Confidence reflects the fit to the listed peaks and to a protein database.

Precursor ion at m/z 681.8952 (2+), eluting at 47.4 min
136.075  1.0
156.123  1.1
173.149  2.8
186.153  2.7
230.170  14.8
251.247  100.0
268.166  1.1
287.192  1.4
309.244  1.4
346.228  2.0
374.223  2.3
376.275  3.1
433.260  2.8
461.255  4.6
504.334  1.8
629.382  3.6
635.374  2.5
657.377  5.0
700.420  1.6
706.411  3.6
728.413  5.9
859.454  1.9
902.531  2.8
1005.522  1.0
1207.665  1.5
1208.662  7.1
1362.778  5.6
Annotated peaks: 376.275 [y(1) +K[+229.1629]] | 504.334 [y(2) +Q] | 635.374 [y(3) +M] | 706.411 [y(4) +A] | 902.531 [y(6) +PV] | 287.192 [b(1) +[+229.1629]-G] | 374.223 [b(2) +S] | 461.255 [b(3) +S] | 657.377 [b(5) +PV] | 728.413 [b(6) +A] | 859.454 [b(7) +M] | 346.228 [a(2)] | 433.260 [a(3)] | 629.382 [a(5)] | 700.420 [a(6)] | 1362.778 [precursor] | 268.166 [internal-PVA] | 230.170 [whole tag]
Rank 1: [+229.1629]-GSSPVAMQK[+229.1629]
Probability correct: 0.99
Alternative assignments: none found
Modified residues: a TMT 6/10/11-plex tag on the N-terminus and a TMT 6/10/11-plex tag on K9
Theoretical neutral mass: 1361.7743 Da
Bond coverage: 7 of 8
Protein match: Vinculin (VCL, P18206)
Specificity: one end was not made by the enzyme

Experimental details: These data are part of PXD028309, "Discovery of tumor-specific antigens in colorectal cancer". The material is from Homo sapiens. The sample: material: colon tissue (tumor and matched normal adjacent tissue); clinical group: colorectal cancer patient; extract: MHC class I immunoprecipitation (W6/32); tmt channels: normal adjacent tissue (126) and tumor (127N). Digestion enzyme: trypsin. Recorded on Orbitrap Exploris 480.